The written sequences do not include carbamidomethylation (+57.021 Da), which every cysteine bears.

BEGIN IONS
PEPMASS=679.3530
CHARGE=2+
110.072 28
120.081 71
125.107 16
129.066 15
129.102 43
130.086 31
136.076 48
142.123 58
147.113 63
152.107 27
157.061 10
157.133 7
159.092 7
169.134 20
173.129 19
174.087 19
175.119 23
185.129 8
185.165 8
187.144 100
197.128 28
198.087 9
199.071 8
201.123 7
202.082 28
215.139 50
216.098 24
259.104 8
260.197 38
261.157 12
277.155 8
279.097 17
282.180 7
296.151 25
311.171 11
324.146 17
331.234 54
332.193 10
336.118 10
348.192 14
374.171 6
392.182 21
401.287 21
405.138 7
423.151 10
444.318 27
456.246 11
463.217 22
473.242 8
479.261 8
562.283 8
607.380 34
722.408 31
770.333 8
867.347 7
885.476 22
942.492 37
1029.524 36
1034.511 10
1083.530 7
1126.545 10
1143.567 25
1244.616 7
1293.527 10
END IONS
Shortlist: {"LTNSGYDYLALK": 0.99}
Cleavages seen: 11 of 11
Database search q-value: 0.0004
Precursor neutral mass: 1356.691 Da
Order not fixed by the main ion series: none
Fragment ions: 147.11 (y1) | 260.20 (y2) | 331.23 (y3) | 444.32 (y4) | 607.38 (y5) | 722.41 (y6) | 885.48 (y7) | 942.49 (y8) | 1029.52 (y9) | 1143.57 (y10) | 1244.62 (y11) | 215.14 (b2) | 129.10 (y1-18) | 130.09 (y1-17) | 1126.55 (y10-17) | 197.13 (b2-18) | 311.17 (b3-18) | 187.14 (a2) | 157.13 (int(LA-28)) | 174.09 (int(NS-28)) | 185.13 (int(LA)) | 198.09 (int(TN-18)) | 202.08 (int(NS)) | 216.10 (int(TN)) | 259.10 (int(NSG)) | 277.16 (int(YL)) | 279.10 (int(YD)) | 336.12 (int(GYD)) | 348.19 (int(YLA)) | 392.18 (int(DYL)) | 423.15 (int(SGYD)) | 463.22 (int(DYLA)) | 136.08 (imm. Y)

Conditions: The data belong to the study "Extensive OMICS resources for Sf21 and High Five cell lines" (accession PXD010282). Organisms in this study: Spodoptera frugiperda and Trichoplusia ni. Experimental condition: strain: Sf21; material: cells; extract: tryptic peptides, high pH reversed-phase prefractionated; method: MaxQuant Andromeda peak list, HCD FTMS. Proteins were cut into peptides with trypsin. Peaks come from MaxQuant's processed lists, in which most multiply charged fragments are given as 1+.